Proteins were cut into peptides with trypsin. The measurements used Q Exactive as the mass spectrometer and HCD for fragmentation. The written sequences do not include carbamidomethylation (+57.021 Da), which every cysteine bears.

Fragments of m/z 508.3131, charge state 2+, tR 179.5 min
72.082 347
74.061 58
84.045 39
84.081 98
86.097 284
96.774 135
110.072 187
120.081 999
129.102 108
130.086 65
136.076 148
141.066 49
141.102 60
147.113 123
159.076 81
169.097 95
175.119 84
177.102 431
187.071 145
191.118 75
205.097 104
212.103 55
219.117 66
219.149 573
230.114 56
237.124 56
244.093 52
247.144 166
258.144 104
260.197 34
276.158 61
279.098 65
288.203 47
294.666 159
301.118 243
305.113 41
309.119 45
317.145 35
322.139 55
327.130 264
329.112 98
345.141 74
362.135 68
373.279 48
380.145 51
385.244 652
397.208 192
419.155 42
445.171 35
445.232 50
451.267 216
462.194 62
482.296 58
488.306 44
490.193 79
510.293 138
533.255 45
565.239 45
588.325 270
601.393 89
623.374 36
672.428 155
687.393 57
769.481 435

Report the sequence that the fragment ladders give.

The neutral mass calculated from the precursor m/z 508.3131 and charge 2+ is 1014.612 Da.

The y ions, taken from the C-terminus, build up from water plus a proton (19.018):
y1 147.113: +128.095 = K
y2 260.197: +113.084 = L/I
y3 373.279: +113.082 = L/I
y4 488.306: +115.027 = D
y5 601.393: +113.087 = L/I
y6 672.428: +71.035 = A
y7 769.481: +97.053 = P
Going from the last y ion to the whole peptide (MH+): 246.14 = a gap consistent with F + V

That gives (246.14 Da)PALDLLK; these steps do not settle the rest. Any L could be I.

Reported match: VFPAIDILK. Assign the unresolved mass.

246.14 Da is VF, whose residues add up to 246.137.
The peptide's calculated mass is 1014.611 Da.

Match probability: 0.99
Annotated peaks: 72.082 (immonium V); 84.081 (immonium K-NH3); 86.097 (immonium L/I); 120.081 (immonium F); 129.102 (y1-H2O); 130.086 (y1-NH3); 141.102 (int PA-CO); 147.113 (y1); 169.097 (int PA); 219.149 (a2); 247.144 (b2); 260.197 (y2); 373.279 (y3); 385.244 (y7++); 397.208 (int PAID); 488.306 (y4); 510.293 (int PAIDI); 601.393 (y5); 623.374 (int PAIDIL); 672.428 (y6); 769.481 (y7)